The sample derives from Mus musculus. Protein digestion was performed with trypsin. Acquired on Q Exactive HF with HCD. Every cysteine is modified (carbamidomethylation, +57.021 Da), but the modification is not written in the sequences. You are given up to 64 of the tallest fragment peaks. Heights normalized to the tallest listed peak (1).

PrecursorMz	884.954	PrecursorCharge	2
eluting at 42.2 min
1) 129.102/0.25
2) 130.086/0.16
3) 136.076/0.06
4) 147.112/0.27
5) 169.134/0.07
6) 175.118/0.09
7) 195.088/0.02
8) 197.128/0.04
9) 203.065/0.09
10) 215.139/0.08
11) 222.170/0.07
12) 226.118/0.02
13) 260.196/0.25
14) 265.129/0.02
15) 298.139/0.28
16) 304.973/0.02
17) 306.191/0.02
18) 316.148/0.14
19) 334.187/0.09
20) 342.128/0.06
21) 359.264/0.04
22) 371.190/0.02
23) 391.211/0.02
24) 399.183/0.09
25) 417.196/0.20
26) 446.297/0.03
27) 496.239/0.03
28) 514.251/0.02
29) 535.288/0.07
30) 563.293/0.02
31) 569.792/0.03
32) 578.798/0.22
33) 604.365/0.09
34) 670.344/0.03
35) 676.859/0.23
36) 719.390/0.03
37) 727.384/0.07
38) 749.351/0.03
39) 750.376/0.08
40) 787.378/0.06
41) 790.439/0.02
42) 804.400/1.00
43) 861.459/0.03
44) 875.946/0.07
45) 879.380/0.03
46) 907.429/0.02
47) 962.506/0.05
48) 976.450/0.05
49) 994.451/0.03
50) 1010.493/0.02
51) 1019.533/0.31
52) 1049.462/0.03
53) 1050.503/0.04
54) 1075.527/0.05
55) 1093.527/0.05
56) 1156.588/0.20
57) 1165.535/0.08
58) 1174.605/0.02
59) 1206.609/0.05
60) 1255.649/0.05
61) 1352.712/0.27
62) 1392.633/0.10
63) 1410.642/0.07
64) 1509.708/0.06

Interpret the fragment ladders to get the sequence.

Precursor: m/z 884.954; charge: 2+; neutral mass: 1767.893 Da.

Starting from water plus a proton (19.018), the y series reads from the C-terminus:
y1 147.112: +128.094 = K
y2 260.196: +113.084 = L/I
y3 359.264: +99.068 = V
y4 446.297: +87.033 = S
y6 604.365: +158.068 = possibly A + S, or G + T
y7 719.390: +115.025 = D
y9 861.459: +142.069 = tentatively A + A
y10 962.506: +101.047 = T
y11 1019.533: +57.027 = G
y12 1156.588: +137.055 = H
y13 1255.649: +99.061 = V
y14 1352.712: +97.063 = P
Step from the final y ion to the whole peptide (MH+): 416.19 = an unread stretch

b series, N-terminal end first, starting from the mass of a proton (1.007):
b2 203.065: +202.058 = possibly A + M, or D + S
b3 316.148: +113.083 = L/I
b4 417.196: +101.048 = T
b5 514.251: +97.055 = P
b7 750.376: +236.125 = possibly H + V
b ion 1165.535: +415.159 = an unread stretch
b ion 1410.642: +245.107 = an unread stretch
b ion 1509.708: +99.066 = V
MH+ - H2O - last b ion: 241.18 = possibly K + L/I

These singly charged ions give only part of the sequence: <gap 202.058>LTPVHGT<gap 142.069>D<gap 158.068>SVLK. Leu and Ile weigh the same, so both are written L.

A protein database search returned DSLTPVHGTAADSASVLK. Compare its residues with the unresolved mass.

Gap 202.058 -> DS (202.059)
Gap 142.069 -> AA (142.074)
Gap 158.068 -> SA (158.069)
The whole peptide comes to 1767.900 Da, against 1767.893 measured.

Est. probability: 0.99
Fragment matches: {"y11+": 1019.533, "b3-H2O+": 298.139, "y1+": 147.112, "y14+": 1352.712, "y2+": 260.196, "y1-H2O+": 129.102, "y14++": 676.859, "y12++": 578.798, "y12+": 1156.588, "b4+": 417.196, "y1-NH3+": 130.086, "b3+": 316.148, "b15-H2O+": 1392.633, "y6+": 604.365, "b4-H2O+": 399.183, "b2+": 203.065, "internal PVH": 334.187, "b7+": 750.376, "b12+": 1165.535, "internal LT": 215.139, "b15+": 1410.642, "precursor-H2O++": 875.946, "y15++": 727.384, "internal PV-CO": 169.134, "b16+": 1509.708, "y10+": 962.506, "y13+": 1255.649, "internal PV": 197.128, "y3+": 359.264, "y4+": 446.297, "b5-H2O+": 496.239, "y7+": 719.390, "y9+": 861.459, "y12-H2O++": 569.792, "b5+": 514.251, "internal PVHGTA": 563.293, "internal HG": 195.088}